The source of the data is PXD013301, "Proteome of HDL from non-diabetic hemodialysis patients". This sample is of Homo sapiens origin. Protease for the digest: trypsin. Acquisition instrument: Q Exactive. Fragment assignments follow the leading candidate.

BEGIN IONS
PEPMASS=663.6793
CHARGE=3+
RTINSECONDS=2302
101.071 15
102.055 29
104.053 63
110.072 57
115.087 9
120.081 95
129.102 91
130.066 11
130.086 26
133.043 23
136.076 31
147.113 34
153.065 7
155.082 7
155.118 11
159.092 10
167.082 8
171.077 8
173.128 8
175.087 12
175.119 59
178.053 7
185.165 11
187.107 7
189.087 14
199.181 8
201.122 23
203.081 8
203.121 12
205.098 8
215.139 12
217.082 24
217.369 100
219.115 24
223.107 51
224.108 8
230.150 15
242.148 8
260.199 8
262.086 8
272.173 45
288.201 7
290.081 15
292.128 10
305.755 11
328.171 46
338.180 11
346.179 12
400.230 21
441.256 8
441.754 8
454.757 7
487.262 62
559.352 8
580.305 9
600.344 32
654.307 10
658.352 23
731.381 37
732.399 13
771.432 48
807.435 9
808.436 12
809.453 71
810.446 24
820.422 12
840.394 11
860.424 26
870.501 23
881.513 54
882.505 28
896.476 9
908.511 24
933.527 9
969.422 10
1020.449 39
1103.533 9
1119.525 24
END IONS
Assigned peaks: 175.12 -> y1 +R; 272.17 -> y2 +P; 400.23 -> y3 +Q; 487.26 -> y4 +S; 600.34 -> y5 +L; 731.38 -> y6 +M; 860.42 -> y7 +E; 1020.45 -> y8 +C[Carbamidomethyl]; 1119.53 -> y9 +V; 658.35 -> b6; 771.43 -> b7 +I; 870.50 -> b8 +V; 101.07 -> imm(Q); 102.06 -> imm(E); 104.05 -> imm(M); 133.04 -> imm(C(cam))
Sequence: KSNTVQIVVC[Carbamidomethyl]EMLSQPR, probability 0.99
Theoretical neutral mass: 1988.0183 Da
Error: -1.1 ppm
Share of listed intensity explained: 32%
Bond coverage: 11 of 16
Protein: Platelet endothelial cell adhesion molecule (PECAM1, P16284)
Location: 396-412
Species: Homo sapiens
Observed mass: 1988.016 Da